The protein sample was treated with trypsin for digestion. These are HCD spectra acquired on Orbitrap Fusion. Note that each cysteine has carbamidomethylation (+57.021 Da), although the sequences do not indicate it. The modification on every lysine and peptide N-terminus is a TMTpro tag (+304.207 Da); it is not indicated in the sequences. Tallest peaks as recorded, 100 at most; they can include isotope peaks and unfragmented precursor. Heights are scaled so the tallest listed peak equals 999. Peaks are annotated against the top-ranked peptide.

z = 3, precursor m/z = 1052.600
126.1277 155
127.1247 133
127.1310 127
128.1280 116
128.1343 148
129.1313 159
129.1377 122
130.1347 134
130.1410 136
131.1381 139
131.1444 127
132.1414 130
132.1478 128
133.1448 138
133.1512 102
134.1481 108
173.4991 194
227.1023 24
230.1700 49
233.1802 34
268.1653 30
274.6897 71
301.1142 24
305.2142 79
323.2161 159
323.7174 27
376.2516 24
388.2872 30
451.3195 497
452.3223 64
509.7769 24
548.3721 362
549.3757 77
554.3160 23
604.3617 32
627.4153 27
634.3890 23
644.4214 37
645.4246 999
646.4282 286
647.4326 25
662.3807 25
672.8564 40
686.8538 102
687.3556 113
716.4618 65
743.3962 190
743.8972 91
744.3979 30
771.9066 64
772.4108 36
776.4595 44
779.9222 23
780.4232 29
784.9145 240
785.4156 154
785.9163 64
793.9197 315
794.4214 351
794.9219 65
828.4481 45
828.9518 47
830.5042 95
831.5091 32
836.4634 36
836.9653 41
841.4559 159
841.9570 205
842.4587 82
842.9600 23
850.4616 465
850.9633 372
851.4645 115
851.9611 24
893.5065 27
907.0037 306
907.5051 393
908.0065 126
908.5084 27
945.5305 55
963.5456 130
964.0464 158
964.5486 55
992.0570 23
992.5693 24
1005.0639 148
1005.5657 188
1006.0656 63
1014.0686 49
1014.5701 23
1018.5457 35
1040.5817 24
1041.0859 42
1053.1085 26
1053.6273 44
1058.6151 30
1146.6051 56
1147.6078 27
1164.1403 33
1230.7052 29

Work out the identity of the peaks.
451.32 (y1+); 548.37 (y2+); 274.69 (y2++); 645.42 (y3+); 323.22 (y3++); 716.46 (y4+); 830.50 (y6+); 945.53 (y7+); 1058.62 (y8+); 1230.71 (y10+); 376.25 (b1+); 604.36 (b3+); 1018.55 (b6+); 509.78 (b6++); 1146.61 (b7+); 686.85 (b9++); 743.40 (b10++); 793.92 (b11++); 850.46 (b12++); 907.00 (b13++); 963.55 (b14++); 1014.07 (b15++); 627.42 (y3-H2O+); 784.91 (b11-H2O++); 841.46 (b12-H2O++); 1005.06 (b15-H2O++); 1040.58 (b16-H2O++); 227.10 (int PE); 301.11 (int DGGA); 554.32 (int PELTL); 305.21 (tag ion); 126.13 (reporter ion); 127.12 (reporter ion); 127.13 (reporter ion); 128.13 (reporter ion); 128.13 (reporter ion); 129.13 (reporter ion); 129.14 (reporter ion); 130.13 (reporter ion); 130.14 (reporter ion); 131.14 (reporter ion); 131.14 (reporter ion); 132.14 (reporter ion); 132.15 (reporter ion); 133.14 (reporter ion); 133.15 (reporter ion); 134.15 (reporter ion); 323.72 (y3++ isotope); 452.32 (y1+ isotope); 549.38 (y2+ isotope); 646.43 (y3+ isotope); 647.43 (y3+ 2nd isotope); 687.36 (b9++ isotope); 743.90 (b10++ isotope); 744.40 (b10++ 2nd isotope); 785.42 (b11-H2O++ isotope); 785.92 (b11-H2O++ 2nd isotope); 794.42 (b11++ isotope); 794.92 (b11++ 2nd isotope); 831.51 (y6+ isotope); 841.96 (b12-H2O++ isotope); 842.46 (b12-H2O++ 2nd isotope); 842.96 (b12-H2O++ 3rd isotope); 850.96 (b12++ isotope); 851.46 (b12++ 2nd isotope); 851.96 (b12++ 3rd isotope); 907.51 (b13++ isotope); 908.01 (b13++ 2nd isotope); 908.51 (b13++ 3rd isotope); 964.05 (b14++ isotope); 964.55 (b14++ 2nd isotope); 1005.57 (b15-H2O++ isotope); 1006.07 (b15-H2O++ 2nd isotope); 1014.57 (b15++ isotope); 1041.09 (b16-H2O++ isotope); 1147.61 (b7+ isotope)

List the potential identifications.
- ALDREEQPELTLILTALDGGAPPK, probability 0.99

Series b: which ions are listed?
b1, b3, b6, b7, b9, b10, b11, b12, b13, b14 and b15.